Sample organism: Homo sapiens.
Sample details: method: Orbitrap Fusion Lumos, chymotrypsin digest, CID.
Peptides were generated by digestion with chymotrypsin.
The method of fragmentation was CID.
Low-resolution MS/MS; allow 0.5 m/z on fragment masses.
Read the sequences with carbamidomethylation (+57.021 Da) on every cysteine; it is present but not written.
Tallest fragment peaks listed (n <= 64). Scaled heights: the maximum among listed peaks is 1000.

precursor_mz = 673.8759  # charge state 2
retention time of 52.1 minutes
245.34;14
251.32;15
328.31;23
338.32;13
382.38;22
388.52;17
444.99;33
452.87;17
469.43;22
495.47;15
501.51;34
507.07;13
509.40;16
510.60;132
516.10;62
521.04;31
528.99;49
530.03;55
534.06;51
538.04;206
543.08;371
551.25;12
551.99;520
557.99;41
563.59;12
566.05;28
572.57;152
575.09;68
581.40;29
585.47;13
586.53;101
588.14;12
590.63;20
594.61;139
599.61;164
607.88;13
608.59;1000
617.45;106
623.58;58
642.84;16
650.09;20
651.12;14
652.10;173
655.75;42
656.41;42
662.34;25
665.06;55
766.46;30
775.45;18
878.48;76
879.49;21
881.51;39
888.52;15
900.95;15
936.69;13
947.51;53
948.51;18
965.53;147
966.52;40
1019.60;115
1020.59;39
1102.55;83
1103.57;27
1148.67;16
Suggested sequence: TPEPRPSLSHLL
Posterior probability: 0.99
Modified residues: none; Formula: C60H99N17O18; Theoretical neutral mass: 1345.7354 Da; Share of listed intensity explained: 60%; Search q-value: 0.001; Protein's organism: Homo sapiens
Annotation:
245.34;14 [?]
251.32;15 [?]
328.31;23 [b3]
338.32;13 [?]
382.38;22 [y3]
388.52;17 [?]
444.99;33 [?]
452.87;17 [?]
469.43;22 [y4]
495.47;15 [?]
501.51;34 [?]
507.07;13 [?]
509.40;16 [?]
510.60;132 [y9^2]
516.10;62 [?]
521.04;31 [?]
528.99;49 [?]
530.03;55 [?]
534.06;51 [?]
538.04;206 [?]
543.08;371 [b10-H2O^2]
551.25;12 [?]
551.99;520 [b10^2]
557.99;41 [?]
563.59;12 [?]
566.05;28 [?]
572.57;152 [?]
575.09;68 [y10^2]
581.40;29 [b5]
585.47;13 [?]
586.53;101 [?]
588.14;12 [?]
590.63;20 [?]
594.61;139 [?]
599.61;164 [?]
607.88;13 [?]
608.59;1000 [b11^2]
617.45;106 [?]
623.58;58 [y11^2]
642.84;16 [?]
650.09;20 [?]
651.12;14 [?]
652.10;173 [?]
655.75;42 [?]
656.41;42 [?]
662.34;25 [?]
665.06;55 [precursor-H2O^2]
766.46;30 [y7]
775.45;18 [?]
878.48;76 [b8]
879.49;21 [b8 iso1]
881.51;39 [?]
888.52;15 [?]
900.95;15 [?]
936.69;13 [?]
947.51;53 [b9-H2O]
948.51;18 [?]
965.53;147 [b9]
966.52;40 [b9 iso1]
1019.60;115 [y9]
1020.59;39 [y9 iso1]
1102.55;83 [b10]
1103.57;27 [b10 iso1]
1148.67;16 [?]